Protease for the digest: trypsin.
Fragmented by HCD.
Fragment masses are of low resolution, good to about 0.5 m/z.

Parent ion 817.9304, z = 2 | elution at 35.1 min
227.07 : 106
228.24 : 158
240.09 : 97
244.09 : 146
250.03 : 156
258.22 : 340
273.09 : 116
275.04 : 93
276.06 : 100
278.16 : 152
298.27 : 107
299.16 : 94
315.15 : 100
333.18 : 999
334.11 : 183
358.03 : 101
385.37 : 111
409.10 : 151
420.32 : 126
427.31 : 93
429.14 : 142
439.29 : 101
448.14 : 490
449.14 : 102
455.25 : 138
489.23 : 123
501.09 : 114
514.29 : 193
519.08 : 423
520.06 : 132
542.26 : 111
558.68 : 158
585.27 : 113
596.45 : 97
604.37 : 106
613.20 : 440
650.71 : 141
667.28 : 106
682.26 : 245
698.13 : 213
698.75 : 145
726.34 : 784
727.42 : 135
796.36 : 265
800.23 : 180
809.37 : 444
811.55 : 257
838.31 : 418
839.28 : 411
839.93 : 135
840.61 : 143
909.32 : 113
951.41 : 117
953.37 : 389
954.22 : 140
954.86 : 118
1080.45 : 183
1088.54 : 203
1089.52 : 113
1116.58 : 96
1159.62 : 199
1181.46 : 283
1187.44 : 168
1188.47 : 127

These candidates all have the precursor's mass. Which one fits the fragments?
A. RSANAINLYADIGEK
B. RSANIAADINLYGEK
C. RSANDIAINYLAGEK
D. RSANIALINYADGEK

RSANIALINYADGEK, labeled D. Matched b and y ions stand at 9 for A, 8 for B, 5 for C and 20 for D.

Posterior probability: 99%
Labelled peaks: 333.18 is y3+, 726.34 is b7+, 448.14 is y4+, 613.20 is b6+, 519.08 is y5+, 953.37 is b9+, 796.36 is y7+, 682.26 is y6+, 514.29 is a5+, 1187.44 is b11+, 244.09 is b2+, 429.14 is b4+, 954.22 is b9+ 13C, 455.25 is y8++, 727.42 is b7+ 13C, 520.06 is y5+ 13C, 1188.47 is b11+ 13C, 501.09 is y5-H2O+, 909.32 is y8+, 585.27 is a6+, 542.26 is b5+, 227.07 is b2-NH3+, 449.14 is y4+ 13C, 276.06 is y2+, 315.15 is b3+, 1116.58 is b10+